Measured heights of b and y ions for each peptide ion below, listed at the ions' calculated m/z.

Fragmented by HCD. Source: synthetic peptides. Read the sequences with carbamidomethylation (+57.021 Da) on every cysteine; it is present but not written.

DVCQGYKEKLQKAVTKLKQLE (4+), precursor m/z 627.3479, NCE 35
148.060 100 y1
215.103 36 b2
259.153 3 y4 2+
261.145 29 y2
375.133 12 b3
379.742 2 y6 2+
389.203 5 y3
430.266 5 y7 2+
479.800 2 y8 2+
515.319 3 y9 2+
517.298 11 y4
579.366 4 y10 2+
595.372 2 y15 3+
630.382 12 y5
649.726 3 y16 3+
668.733 18 y17 3+
699.938 5 y12 2+
711.419 14 y18 3+
739.377 6 b12 2+
749.416 6 b19 3+
758.477 6 y6
764.763 60 y19 3+
787.110 5 b20 3+
828.506 5 y14 2+
859.525 10 y7
958.593 4 y8
1002.596 5 y17 2+
1029.630 4 y9
1123.620 3 b19 2+

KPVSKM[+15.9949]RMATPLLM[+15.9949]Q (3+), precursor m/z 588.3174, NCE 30
147.076 100 y1
226.155 3 b2
294.112 38 y2
325.223 4 b3
407.196 6 y3
412.255 2 b4
523.286 2 b9 2+
573.810 13 b10 2+
617.333 2 y5
622.336 7 b11 2+
678.878 80 b12 2+
687.386 15 b6
735.420 93 b13 2+
808.938 39 b14 2+

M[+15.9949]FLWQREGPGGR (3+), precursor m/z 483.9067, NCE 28
175.119 2 y1
193.611 3 y4 2+
222.122 1 y5 2+
289.162 2 y3
295.111 14 b2
364.694 9 y7 2+
386.215 7 y4
408.195 13 b3
428.723 26 y8 2+
439.721 1 b6 2+
443.236 6 y5
504.242 2 b7 2+
521.763 97 y9 2+
532.753 1 b8 2+
572.279 4 y6
578.305 100 y10 2+
651.839 44 y11 2+
856.438 1 y8
1064.498 1 b8

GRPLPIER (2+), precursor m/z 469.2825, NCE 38
175.119 100 y1
214.130 26 b2
261.163 8 b5 2+
304.162 7 y2
424.267 21 b4
514.298 50 y4
627.382 10 y5
634.404 9 b6
724.435 80 y6
763.446 7 b7

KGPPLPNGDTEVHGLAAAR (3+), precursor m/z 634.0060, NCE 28
175.119 9 y1
186.124 1 b2
317.193 5 y3
348.201 81 y7 2+
388.230 16 y4
397.735 35 y8 2+
462.257 4 y9 2+
489.256 5 b10 2+
493.313 19 b5
501.314 14 y5
512.780 51 y10 2+
553.777 8 b11 2+
558.336 100 y6
598.805 4 y12 2+
603.312 4 b12 2+
655.826 2 y13 2+
671.841 34 b13 2+
695.395 63 y7
700.352 18 b14 2+
704.352 78 y14 2+
756.894 5 b15 2+
760.894 6 y15 2+
792.412 6 b16 2+
794.463 12 y8
809.421 26 y16 2+
827.931 6 b17 2+
857.947 17 y17 2+
863.450 5 b18 2+
876.457 28 b9
886.458 27 y18 2+
923.506 4 y9
977.505 6 b10
1024.553 2 y10
1106.548 35 b11
1205.616 36 b12
1407.698 6 y14